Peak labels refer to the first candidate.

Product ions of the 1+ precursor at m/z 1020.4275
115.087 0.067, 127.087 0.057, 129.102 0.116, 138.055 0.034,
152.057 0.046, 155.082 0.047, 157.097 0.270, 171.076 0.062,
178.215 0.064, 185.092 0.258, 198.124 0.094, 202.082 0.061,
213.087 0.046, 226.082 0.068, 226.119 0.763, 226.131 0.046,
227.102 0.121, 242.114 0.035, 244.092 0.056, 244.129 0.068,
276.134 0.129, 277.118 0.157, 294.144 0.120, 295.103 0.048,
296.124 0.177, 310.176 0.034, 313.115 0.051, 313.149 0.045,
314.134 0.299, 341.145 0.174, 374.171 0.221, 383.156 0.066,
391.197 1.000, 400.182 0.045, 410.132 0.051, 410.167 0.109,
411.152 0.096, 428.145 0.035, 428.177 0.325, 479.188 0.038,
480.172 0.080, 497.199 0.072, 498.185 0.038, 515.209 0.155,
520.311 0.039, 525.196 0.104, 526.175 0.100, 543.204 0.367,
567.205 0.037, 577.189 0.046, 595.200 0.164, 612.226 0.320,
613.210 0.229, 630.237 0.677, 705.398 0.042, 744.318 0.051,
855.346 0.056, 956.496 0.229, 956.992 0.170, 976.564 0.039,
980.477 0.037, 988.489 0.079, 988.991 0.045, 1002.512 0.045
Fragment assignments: [(294.144, "y2 +QF"), (391.197, "y3 +P"), (185.092, "b2 +SP"), (314.134, "b3 +E"), (428.177, "b4 +N"), (515.209, "b5 +S"), (630.237, "b6 +D"), (855.346, "b8 +PQ"), (276.134, "y2-18"), (410.167, "b4-18"), (411.152, "b4-17"), (497.199, "b5-18"), (498.185, "b5-17"), (612.226, "b6-18"), (613.210, "b6-17"), (157.097, "a2"), (400.182, "a4"), (198.124, "int. PQ-28"), (202.082, "int. NS"), (213.087, "int. DP"), (226.082, "int. EN-18"), (226.119, "int. PQ"), (227.102, "int. PE"), (244.092, "int. EN"), (341.145, "int. PEN"), (543.204, "int. PENSD")]
Peptide: SPENSDPQF
Match confidence: 0.99
Elemental formula: C43H61N11O18; Precursor error: +0.6 ppm; Share of listed intensity explained: 67%; Bonds covered: 7 of 8; Neutral mass: 1019.420 Da; Order taken from the database: S1-P2

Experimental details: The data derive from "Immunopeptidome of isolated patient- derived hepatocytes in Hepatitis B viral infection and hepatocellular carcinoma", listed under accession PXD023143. Species: Homo sapiens. The study maps HLA class I peptides presented by primary hepatocytes isolated from liver tissue of patients with HBV infection and/or hepatocellular carcinoma, to find HBV-derived and tumour-associated antigen peptides for immunotherapy. Hepatocytes from tumour-free and tumour tissues were isolated without perfusion, HLA-I complexes were immunoprecipitated, and the eluted peptides were identified by LC-MS/MS. Conditions of this sample: extract: HLA-I bound peptides (immunoprecipitation). Protease digestion: not performed. Run on Orbitrap Fusion Lumos, fragmented with HCD.